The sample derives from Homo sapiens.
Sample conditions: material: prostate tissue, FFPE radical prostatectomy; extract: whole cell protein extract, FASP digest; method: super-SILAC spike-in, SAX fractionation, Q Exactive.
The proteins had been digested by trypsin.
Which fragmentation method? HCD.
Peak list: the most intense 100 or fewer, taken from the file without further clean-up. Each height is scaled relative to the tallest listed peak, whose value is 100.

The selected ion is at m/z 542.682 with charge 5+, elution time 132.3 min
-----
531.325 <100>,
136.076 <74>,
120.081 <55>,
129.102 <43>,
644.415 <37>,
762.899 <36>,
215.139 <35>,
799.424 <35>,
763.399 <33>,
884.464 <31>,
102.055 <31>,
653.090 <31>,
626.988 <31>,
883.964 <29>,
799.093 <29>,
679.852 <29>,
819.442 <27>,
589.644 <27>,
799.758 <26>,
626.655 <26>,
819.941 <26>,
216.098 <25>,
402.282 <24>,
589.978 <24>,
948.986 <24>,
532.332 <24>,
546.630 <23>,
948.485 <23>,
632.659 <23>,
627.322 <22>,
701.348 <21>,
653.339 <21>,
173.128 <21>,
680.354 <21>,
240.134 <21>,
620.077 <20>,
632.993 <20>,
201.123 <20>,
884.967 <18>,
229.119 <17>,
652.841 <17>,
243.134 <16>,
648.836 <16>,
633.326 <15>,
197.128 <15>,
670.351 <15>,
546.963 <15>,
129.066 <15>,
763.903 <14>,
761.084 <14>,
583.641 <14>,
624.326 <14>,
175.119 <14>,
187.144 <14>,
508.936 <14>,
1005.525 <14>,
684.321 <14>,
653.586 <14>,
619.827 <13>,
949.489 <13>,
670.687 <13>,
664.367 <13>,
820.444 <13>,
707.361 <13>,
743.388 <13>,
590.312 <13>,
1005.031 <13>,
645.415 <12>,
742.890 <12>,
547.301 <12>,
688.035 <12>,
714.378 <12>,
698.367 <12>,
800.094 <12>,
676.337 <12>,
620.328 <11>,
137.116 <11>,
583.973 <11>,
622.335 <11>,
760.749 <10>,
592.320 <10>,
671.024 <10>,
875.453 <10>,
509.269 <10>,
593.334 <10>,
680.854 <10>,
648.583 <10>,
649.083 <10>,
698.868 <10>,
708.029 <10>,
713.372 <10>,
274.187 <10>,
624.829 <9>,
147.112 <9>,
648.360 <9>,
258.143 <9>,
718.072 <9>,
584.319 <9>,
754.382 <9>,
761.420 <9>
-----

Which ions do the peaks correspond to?
175.119 = y1 | 274.187 = y2 | 402.282 = y3 | 531.325 = y4 | 644.415 = y5 | 648.360 = y10++ | 762.899 = y12++ | 508.936 = y12+++ | 819.442 = y13++ | 546.630 = y13+++ | 883.964 = y14++ | 589.644 = y14+++ | 948.485 = y15++ | 632.659 = y15+++ | 1005.031 = y16++ | 670.351 = y16+++ | 713.372 = y17+++ | 216.098 = b2 | 701.348 = b6 | 754.382 = y12-NH3++ | 875.453 = y14-NH3++ | 684.321 = b6-NH3 | 201.123 = int. VE-CO | 215.139 = int. EL-CO | 229.119 = int. VE | 240.134 = int. EK-H2O | 243.134 = int. EL | 258.143 = int. EK | 102.055 = E immonium | 120.081 = F immonium | 136.076 = Y immonium | 509.269 = y12+++ 13C | 532.332 = y4 13C | 546.963 = y13+++ 13C | 547.301 = y13+++ 13C2 | 589.978 = y14+++ 13C | 590.312 = y14+++ 13C2 | 632.993 = y15+++ 13C | 633.326 = y15+++ 13C2 | 645.415 = y5 13C | 670.687 = y16+++ 13C | 671.024 = y16+++ 13C2 | 763.399 = y12++ 13C | 763.903 = y12++ 13C2 | 819.941 = y13++ 13C | 820.444 = y13++ 13C2 | 884.464 = y14++ 13C | 884.967 = y14++ 13C2 | 948.986 = y15++ 13C | 949.489 = y15++ 13C2 | 1005.525 = y16++ 13C

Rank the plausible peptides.
TNEKVELQ[+0.9840]ELNDRFANYIEKVR
ID confidence: 0.98